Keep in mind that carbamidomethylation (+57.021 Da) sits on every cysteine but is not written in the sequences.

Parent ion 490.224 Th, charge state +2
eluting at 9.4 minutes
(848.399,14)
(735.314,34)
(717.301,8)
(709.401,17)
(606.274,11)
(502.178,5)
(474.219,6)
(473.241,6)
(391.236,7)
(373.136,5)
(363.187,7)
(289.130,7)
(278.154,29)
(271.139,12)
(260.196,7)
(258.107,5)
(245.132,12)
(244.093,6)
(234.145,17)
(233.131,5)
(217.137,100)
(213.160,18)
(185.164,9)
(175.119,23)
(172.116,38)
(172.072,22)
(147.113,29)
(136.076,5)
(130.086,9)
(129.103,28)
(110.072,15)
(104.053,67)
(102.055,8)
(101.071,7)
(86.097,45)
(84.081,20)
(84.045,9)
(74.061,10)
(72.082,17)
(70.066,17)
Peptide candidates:
#1 MIEDQESK - secure
Modified residues: none; Molecular formula: C39H66N10O17S; Calculated mass: 978.4328 Da; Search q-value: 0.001; Order taken from the database: D4-Q5
Identified fragments:
(848.399,14) "y7+"
(735.314,34) "y6+"
(717.301,8) "y6-H2O+"
(709.401,17) "?"
(606.274,11) "y5+"
(502.178,5) "int EDQE"
(474.219,6) "y4-NH3+"
(473.241,6) "y4-H2O+"
(391.236,7) "?"
(373.136,5) "int EDQ"
(363.187,7) "y3+"
(289.130,7) "?"
(278.154,29) "?"
(271.139,12) "?"
(260.196,7) "?"
(258.107,5) "int QE"
(245.132,12) "b2+"
(244.093,6) "int DQ"
(234.145,17) "y2+"
(233.131,5) "?"
(217.137,100) "a2+"
(213.160,18) "?"
(185.164,9) "?"
(175.119,23) "?"
(172.116,38) "?"
(172.072,22) "?"
(147.113,29) "y1+"
(136.076,5) "?"
(130.086,9) "y1-NH3+"
(129.103,28) "y1-H2O+"
(110.072,15) "?"
(104.053,67) "immonium M"
(102.055,8) "immonium E"
(101.071,7) "immonium Q"
(86.097,45) "immonium L/I"
(84.081,20) "immonium K-NH3"
(84.045,9) "immonium E-H2O"
(74.061,10) "?"
(72.082,17) "?"
(70.066,17) "?"

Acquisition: Enzymatic digestion was performed using trypsin. Fragmentation = HCD.